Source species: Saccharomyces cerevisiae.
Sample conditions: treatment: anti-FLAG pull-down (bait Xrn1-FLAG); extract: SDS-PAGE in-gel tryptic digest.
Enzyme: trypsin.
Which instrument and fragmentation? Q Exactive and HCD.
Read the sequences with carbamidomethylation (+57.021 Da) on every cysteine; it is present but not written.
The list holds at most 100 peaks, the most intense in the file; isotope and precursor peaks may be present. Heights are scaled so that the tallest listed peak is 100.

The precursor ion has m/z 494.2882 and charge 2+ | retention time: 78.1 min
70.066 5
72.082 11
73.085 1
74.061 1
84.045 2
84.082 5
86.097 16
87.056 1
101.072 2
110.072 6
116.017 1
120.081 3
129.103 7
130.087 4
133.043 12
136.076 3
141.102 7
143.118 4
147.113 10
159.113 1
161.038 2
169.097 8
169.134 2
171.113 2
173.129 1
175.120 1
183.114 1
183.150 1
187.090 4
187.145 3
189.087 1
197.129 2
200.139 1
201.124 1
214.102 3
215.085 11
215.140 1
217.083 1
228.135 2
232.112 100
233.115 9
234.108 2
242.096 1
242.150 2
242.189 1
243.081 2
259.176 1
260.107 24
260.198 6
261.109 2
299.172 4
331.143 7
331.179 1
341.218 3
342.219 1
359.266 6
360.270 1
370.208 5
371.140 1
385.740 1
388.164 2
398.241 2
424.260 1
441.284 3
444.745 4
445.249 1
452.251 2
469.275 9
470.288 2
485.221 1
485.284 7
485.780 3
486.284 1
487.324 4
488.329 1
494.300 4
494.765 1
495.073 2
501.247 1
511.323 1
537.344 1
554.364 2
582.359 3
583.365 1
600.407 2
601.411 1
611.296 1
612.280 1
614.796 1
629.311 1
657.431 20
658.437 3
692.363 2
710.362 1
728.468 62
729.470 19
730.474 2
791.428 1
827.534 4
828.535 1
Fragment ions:
- immonium V, 72.082
- immonium V iso1, 73.085
- immonium Q-NH3, 84.045
- immonium K-NH3, 84.082
- immonium L/I, 86.097
- immonium Q, 101.072
- y1-H2O, 129.103
- y1-NH3, 130.087
- a1, 133.043
- VA-CO internal, 143.118
- y1, 147.113
- VA internal, 171.113
- QV-CO internal, 200.139
- QV internal, 228.135
- a2, 232.112
- a2 iso1, 233.115
- b2-H2O, 242.096
- IQ internal, 242.150
- y2-H2O, 242.189
- b2, 260.107
- y2, 260.198
- b2 iso1, 261.109
- GIQ internal, 299.172
- b3, 331.143
- IQV internal, 341.218
- IQV internal iso1, 342.219
- y3, 359.266
- y3 iso1, 360.270
- AGIQ internal, 370.208
- b4, 388.164
- GIQV internal, 398.241
- precursor-H2O^2, 485.284
- y4, 487.324
- y4 iso1, 488.329
- b5, 501.247
- y5, 600.407
- y5 iso1, 601.411
- b6-H2O, 611.296
- b6-NH3, 612.280
- b6, 629.311
- y6, 657.431
- y6 iso1, 658.437
- b7-H2O, 710.362
- y7, 728.468
- y7 iso1, 729.470
- y7 iso2, 730.474
- y8, 827.534
- y8 iso1, 828.535
Rank 1: CVAGIQVLK
Confidence: 0.99
Modifications: only the fixed ones; Formula: C43H78N12O12S; Precursor error: +3.6 ppm; Backbone bonds with an ion: 8 of 8; Precursor neutral mass: 986.562 Da; Order taken from the database: none